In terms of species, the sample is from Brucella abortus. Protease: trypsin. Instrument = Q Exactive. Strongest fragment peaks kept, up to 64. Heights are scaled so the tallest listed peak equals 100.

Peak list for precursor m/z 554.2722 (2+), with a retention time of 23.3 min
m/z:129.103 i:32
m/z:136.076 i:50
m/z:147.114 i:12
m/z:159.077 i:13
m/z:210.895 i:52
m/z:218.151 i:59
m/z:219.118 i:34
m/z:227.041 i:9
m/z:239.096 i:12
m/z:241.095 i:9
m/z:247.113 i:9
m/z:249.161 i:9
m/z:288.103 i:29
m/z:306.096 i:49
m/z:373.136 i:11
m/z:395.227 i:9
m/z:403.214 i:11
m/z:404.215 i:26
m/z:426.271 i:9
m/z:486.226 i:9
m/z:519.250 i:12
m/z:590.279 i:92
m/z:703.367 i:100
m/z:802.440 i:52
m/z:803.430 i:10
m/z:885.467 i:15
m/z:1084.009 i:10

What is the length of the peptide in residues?
Peptide length = 11 residues.

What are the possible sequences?
GTM[Oxidation]VLADADAK
How sure: secure
Other candidates: nothing close

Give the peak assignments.
129.103 (y1-H2O); 147.114 (y1); 159.077 (b2); 218.151 (y2); 219.118 (internal M[Oxidation]V-CO); 247.113 (internal M[Oxidation]V); 288.103 (b3-H2O); 373.136 (internal ADAD); 404.215 (y4); 519.250 (y5); 590.279 (y6); 703.367 (y7); 802.440 (y8); 885.467 (y9-CH4SO)

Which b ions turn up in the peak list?
b2.

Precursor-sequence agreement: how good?
theoretical_mz=554.2712; error=+1.9 ppm.

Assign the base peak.
The peak at m/z 703.367 is assigned to y7, which represents the last 7 residues (LADADAK), charge 1+.